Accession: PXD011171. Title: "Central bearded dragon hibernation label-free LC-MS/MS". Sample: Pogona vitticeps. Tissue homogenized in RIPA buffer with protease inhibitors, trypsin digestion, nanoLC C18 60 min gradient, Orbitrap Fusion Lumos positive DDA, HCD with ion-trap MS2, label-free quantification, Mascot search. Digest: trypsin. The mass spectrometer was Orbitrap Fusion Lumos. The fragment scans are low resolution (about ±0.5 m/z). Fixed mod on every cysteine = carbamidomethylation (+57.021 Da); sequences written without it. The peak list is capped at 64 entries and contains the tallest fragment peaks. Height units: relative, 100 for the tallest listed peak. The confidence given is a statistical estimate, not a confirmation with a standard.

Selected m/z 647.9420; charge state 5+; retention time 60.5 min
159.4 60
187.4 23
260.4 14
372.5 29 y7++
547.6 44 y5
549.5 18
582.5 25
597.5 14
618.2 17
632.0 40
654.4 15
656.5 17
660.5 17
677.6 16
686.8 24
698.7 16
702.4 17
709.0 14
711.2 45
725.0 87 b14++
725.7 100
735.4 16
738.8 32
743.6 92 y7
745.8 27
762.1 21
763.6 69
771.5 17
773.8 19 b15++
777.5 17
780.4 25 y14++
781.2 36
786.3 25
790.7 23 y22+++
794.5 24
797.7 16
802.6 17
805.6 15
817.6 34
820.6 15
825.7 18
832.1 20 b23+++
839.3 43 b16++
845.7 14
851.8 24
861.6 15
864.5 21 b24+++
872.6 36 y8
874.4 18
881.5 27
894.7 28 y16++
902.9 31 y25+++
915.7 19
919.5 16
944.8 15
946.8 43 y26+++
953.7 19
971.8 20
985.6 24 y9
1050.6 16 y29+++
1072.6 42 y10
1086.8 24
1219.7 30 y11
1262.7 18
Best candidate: SVVLMSHLGRPDGVPMPDKFSLEPVSAELK - 99%
Modified residues: none; Explained intensity: 37%; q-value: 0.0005; Source protein: Phosphoglycerate kinase (PGK1, A0A6J0SUG5); Position in protein: 57-86; Species: Pogona vitticeps; Observed mass: 3234.674 Da; Order not fixed by the main ion series: V2-L4, S6-L8, G9-V14, P17-K19, S26-K30